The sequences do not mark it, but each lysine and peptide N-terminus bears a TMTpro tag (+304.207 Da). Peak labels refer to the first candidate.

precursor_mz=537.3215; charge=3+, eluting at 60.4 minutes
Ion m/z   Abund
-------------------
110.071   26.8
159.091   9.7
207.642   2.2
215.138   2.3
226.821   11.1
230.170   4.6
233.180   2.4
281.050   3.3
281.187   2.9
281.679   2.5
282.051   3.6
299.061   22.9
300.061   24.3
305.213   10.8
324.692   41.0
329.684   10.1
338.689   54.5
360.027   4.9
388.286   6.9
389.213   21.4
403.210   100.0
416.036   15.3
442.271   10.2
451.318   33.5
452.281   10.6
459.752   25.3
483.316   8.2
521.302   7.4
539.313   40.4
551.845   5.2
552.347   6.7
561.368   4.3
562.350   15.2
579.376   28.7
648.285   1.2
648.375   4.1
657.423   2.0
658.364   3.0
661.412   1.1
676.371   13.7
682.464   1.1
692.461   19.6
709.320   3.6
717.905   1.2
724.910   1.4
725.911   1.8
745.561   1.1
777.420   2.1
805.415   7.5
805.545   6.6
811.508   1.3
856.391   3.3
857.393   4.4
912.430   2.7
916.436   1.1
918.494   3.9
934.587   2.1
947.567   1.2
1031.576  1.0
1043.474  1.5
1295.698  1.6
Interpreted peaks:
110.071  Imm-H
281.679  y2-NH3++
305.213  intact tag
329.684  b3-H2O++
338.689  b3++
403.210  b4++
451.318  y1
452.281  b1
459.752  b5++
521.302  b2-H2O
539.313  b2
561.368  y2-H2O
562.350  y2-NH3
579.376  y2
648.375  a3
658.364  b3-H2O
676.371  b3
692.461  y3
777.420  a4
805.415  b4
805.545  y4
918.494  b5
934.587  y5
1031.576  b6
Candidate: FSHELLQK [almost certain]
Formula: C62[13C]14H122N14[15N]4O19
Intensity explained: 64%
Bond coverage: 7 of 7
From protein: Chromosome partitioning protein parA (parA, Q6MND2)
Location: 250-257

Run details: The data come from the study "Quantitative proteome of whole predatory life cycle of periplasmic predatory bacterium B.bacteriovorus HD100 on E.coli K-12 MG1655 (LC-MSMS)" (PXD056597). The origin of the sample is Bdellovibrio bacteriovorus HD100. Sample details: strain: HD100 and K-12 MG1655; material: cell pellet; genotype: wild type; medium: Ca/HEPES buffer. The proteins were cleaved with trypsin. MS instrument: Orbitrap Fusion Lumos.